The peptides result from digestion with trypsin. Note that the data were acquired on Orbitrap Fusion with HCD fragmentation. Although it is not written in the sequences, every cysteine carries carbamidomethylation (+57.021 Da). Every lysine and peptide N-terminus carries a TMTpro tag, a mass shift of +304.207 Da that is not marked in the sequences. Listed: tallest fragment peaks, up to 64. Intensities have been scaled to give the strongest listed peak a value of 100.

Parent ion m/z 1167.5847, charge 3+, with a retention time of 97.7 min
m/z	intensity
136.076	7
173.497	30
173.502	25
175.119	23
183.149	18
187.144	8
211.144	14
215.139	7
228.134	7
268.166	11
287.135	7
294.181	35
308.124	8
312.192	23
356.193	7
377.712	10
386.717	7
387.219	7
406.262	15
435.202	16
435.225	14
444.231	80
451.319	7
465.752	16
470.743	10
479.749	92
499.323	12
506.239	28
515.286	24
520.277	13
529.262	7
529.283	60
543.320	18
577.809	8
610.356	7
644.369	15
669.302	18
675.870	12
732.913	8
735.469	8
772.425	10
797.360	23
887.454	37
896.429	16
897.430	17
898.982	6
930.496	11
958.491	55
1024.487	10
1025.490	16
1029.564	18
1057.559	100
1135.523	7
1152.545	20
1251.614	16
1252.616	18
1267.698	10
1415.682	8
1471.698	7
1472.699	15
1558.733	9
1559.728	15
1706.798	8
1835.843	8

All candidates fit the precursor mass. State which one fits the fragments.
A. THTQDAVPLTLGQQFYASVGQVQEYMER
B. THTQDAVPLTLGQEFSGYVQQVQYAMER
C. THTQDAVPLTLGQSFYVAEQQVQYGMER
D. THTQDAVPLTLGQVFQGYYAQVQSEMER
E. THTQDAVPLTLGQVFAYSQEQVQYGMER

Candidate B.

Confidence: confident, 99%
Peaks accounted for: 136.076 is Imm-Y, 175.119 is y1, 183.149 is int(PL-CO), 187.144 is int(LT-CO), 211.144 is int(PL), 215.139 is int(LT), 228.134 is int(VQ), 268.166 is int(AVP), 287.135 is y2-NH3, 294.181 is int(PLT-H2O), 308.124 is int(SGY), 312.192 is int(PLT), 356.193 is int(VQQ), 377.712 is b4-H2O²⁺, 386.717 is b4²⁺, 406.262 is b1, 435.202 is y3, 435.225 is b5-H2O²⁺, 444.231 is b5²⁺, 470.743 is b6-H2O²⁺, 479.749 is b6²⁺, 506.239 is y4, 520.277 is b7-H2O²⁺, 529.283 is b7²⁺, 543.320 is b2, 577.809 is b8²⁺, 610.356 is int(PLTLGQ), 644.369 is b3, 669.302 is y5, 675.870 is b10-H2O²⁺, 772.425 is b4, 797.360 is y6, 887.454 is b5, 896.429 is y7, 897.430 is y7+i, 930.496 is a6, 958.491 is b6, 1024.487 is y8, 1029.564 is a7, 1057.559 is b7, 1135.523 is y9-NH3, 1152.545 is y9, 1251.614 is y10, 1252.616 is y10+i, 1267.698 is b9, 1471.698 is y12, 1558.733 is y13, 1559.728 is y13+i